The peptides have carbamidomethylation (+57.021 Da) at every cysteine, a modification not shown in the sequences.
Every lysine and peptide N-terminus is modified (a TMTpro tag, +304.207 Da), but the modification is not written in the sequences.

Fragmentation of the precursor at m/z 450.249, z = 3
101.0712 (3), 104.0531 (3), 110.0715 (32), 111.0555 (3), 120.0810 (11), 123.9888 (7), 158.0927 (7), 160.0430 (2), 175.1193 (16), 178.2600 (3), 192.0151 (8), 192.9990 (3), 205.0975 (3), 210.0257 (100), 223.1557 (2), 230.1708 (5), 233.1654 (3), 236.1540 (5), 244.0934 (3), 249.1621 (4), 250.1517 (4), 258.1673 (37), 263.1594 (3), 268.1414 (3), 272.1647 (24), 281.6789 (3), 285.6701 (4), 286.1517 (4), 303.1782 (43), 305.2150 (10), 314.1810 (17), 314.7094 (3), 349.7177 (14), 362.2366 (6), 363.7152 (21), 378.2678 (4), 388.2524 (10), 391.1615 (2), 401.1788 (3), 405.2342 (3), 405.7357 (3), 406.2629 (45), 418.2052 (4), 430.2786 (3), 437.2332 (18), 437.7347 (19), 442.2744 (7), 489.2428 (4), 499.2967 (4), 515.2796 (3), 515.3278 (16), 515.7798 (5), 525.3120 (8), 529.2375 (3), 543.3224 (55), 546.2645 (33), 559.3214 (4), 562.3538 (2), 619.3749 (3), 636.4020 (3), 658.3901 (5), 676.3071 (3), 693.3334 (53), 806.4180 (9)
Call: THIFGADGAR, firm
Molecular formula: C53[13C]7H94N16[15N]2O17; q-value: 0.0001; Protein: Iron-sulfur cluster transfer protein NUBPL (Nubpl, Q9CWD8); Residues: 251-260
Explained peaks: b(2) = 543.32, y(7) = 693.33, b(1) = 406.26, y(3) = 303.18, y(6) = 546.26, Imm-H = 110.07, b(2)^2 = 272.16, a(2) = 515.33, y(1) = 175.12, Imm-F = 120.08, intact tag = 305.22, y(8) = 806.42, b(2)-H2O = 525.31, y(1)-NH3 = 158.09, y(3)-NH3 = 286.15, y(5) = 489.24, a(1) = 378.27, y(4) = 418.21, y(4)-NH3 = 401.18, y(7)-NH3 = 676.31, b(2)-H2O^2 = 263.16, y(6)-NH3 = 529.24, internal-GAD = 244.09, internal-FG = 205.10, internal-FGAD = 391.16

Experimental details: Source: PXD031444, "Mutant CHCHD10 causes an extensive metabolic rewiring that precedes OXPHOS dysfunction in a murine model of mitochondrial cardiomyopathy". Source organism: Mus musculus. Experimental condition: material: heart. The protease used was trypsin. Spectra were acquired by HCD fragmentation; the instrument was Orbitrap Fusion Lumos.